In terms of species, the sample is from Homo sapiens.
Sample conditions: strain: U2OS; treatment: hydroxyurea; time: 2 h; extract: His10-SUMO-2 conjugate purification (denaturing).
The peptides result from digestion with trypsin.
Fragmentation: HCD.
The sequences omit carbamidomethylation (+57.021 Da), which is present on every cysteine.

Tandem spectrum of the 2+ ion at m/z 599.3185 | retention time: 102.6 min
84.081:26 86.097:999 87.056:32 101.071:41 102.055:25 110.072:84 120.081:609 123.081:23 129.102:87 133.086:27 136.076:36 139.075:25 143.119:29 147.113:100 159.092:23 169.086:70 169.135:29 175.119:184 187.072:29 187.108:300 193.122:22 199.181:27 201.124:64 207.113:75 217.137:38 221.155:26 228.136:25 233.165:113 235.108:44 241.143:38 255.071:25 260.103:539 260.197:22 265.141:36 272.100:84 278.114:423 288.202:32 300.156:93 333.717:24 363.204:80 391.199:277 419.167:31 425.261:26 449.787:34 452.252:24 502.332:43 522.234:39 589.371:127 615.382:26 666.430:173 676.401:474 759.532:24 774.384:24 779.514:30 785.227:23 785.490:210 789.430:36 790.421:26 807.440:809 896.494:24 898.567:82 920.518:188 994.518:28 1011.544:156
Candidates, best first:
#1 (carb)-SFIMSSTLIR (99%)
Mods: carbamylation on the N-terminus
Chemical formula: C52H88N14O16S
Calculated monoisotopic mass: 1196.6223 Da
Precursor error: +0.1 ppm
Bond coverage: 7 of 9
Measured neutral mass: 1196.622 Da
Order not shown by the fragments: S1-F2, T7-L8
Labelled peaks: 86.097: Imm-L/I; 120.081: Imm-F; 175.119: y1; 260.103: b2-H2O; 278.114: b2; 288.202: y2; 363.204: a3; 391.199: b3; 452.252: y8-NH3^2; 502.332: y4; 522.234: b4; 589.371: y5; 676.401: y6; 789.430: y7-H2O; 790.421: y7-NH3; 807.440: y7; 920.518: y8